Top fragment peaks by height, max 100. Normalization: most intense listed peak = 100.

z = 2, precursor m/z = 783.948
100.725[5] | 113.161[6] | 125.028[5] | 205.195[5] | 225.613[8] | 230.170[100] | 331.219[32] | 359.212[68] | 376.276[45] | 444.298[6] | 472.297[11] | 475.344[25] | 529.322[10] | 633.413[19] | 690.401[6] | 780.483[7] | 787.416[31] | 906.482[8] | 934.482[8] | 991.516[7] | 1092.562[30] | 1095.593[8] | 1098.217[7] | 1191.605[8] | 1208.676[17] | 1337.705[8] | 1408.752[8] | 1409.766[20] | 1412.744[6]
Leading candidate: (+229.16)-ELGSGNFGTVK(+229.16), almost certain, 99%
Mods: a TMT 6/10/11-plex tag on the N-terminus and a TMT 6/10/11-plex tag on K11
Formula: C64[13C]8H117N15[15N]2O21
Calculated monoisotopic mass: 1565.8819 Da
Share of listed intensity explained: 82%
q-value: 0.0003
Protein: Tyrosine-protein kinase SYK (SYK, P43405)
Precursor neutral mass: 1565.881 Da
Order taken from the database: S4-N6
Fragment annotation: {"376.28": "y1", "475.34": "y2", "633.41": "y4", "780.48": "y5", "1095.59": "y9", "1208.68": "y10", "359.21": "b1", "472.30": "b2", "529.32": "b3", "787.42": "b6", "934.48": "b7", "991.52": "b8", "1092.56": "b9", "331.22": "a1", "444.30": "a2", "906.48": "a7", "230.17": "whole tag"}

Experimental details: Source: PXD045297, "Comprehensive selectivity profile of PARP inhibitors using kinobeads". Organism: Homo sapiens. Sample conditions: material: lysate mix of HEK293, K-562, HepG2 cells and placenta; method: kinobeads pull-down, TMT labelled. For digestion, trypsin was used.